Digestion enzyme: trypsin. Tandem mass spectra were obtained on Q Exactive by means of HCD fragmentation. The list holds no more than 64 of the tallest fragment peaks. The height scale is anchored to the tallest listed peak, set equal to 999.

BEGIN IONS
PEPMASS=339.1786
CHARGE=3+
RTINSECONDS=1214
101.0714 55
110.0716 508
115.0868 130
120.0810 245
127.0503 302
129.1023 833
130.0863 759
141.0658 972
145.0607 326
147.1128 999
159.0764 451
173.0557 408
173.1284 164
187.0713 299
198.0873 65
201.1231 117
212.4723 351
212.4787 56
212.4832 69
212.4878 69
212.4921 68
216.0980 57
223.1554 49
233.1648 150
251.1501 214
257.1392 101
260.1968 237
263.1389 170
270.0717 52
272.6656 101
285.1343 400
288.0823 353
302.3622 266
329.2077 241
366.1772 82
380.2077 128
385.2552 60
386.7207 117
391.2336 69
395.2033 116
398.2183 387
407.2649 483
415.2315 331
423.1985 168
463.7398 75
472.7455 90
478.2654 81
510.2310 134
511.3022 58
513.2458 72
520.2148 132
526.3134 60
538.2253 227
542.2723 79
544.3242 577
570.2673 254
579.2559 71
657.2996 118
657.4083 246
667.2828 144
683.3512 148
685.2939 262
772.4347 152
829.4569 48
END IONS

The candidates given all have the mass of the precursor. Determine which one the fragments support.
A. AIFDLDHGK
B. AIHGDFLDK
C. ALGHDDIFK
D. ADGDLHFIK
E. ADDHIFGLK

D

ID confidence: 99%
What each peak is: y1 at 147.1128, y1-H2O at 129.1023, y1-NH3 at 130.0863, y4 at 544.3242, immonium H at 110.0716, y3 at 407.2649, a2 at 159.0764, int DG at 173.0557, int HF at 285.1343, int LHF at 398.2183, int DGD at 288.0823, y7^2+ at 415.2315, int DG-CO at 145.0607, b2 at 187.0713, y5 at 657.4083, immonium F at 120.0810, y5^2+ at 329.2077, y2 at 260.1968, int LH at 251.1501, int GDLH at 423.1985, y6 at 772.4347, y6^2+ at 386.7207, y4^2+ at 272.6656, int HF-CO at 257.1392, y8^2+ at 472.7455, int DLH at 366.1772, y8-H2O^2+ at 463.7398, int DLHF at 513.2458, y4-H2O at 526.3134, int LHFI at 511.3022, a3 at 216.0980, int LH-CO at 223.1554, y7 at 829.4569